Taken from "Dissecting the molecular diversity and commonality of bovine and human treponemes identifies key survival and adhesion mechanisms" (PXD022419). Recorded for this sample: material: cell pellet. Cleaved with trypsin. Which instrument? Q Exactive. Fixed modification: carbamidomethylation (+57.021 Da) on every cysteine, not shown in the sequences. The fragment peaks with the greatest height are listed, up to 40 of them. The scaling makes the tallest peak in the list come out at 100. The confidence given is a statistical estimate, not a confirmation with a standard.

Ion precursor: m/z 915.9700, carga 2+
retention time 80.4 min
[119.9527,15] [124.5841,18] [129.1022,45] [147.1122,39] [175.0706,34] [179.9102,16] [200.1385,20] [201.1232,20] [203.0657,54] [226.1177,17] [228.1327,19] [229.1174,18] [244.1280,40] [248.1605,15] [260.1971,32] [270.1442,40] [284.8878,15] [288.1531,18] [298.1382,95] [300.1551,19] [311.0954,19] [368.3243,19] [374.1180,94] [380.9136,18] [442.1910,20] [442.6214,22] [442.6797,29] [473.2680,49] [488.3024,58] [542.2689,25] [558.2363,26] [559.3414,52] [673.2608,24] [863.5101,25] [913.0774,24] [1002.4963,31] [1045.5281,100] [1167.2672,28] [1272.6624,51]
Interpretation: DSISGVNIDEELADIIK
ID confidence: very likely
Competing matches: -
PTMs: none
Formula: C78H131N19O31
Calculated mass: 1829.9258 Da
Precursor error: -0.2 ppm
Bonds covered: 7 of 16
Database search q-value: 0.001
Matched peaks: 147.11 y1+, 260.20 y2+, 488.30 y4+, 559.34 y5+, 1045.53 y9+, 1272.66 y11+, 203.07 b2+, 129.10 y1-H2O+, 298.14 b3-H2O+, 442.19 b5-H2O+, 175.07 a2+, 288.15 a3+, 200.14 internal NI-CO, 201.12 internal SI, 226.12 internal SGV-H2O, 228.13 internal NI, 229.12 internal ID, 244.13 internal SGV, 300.16 internal LAD, 374.12 internal DEE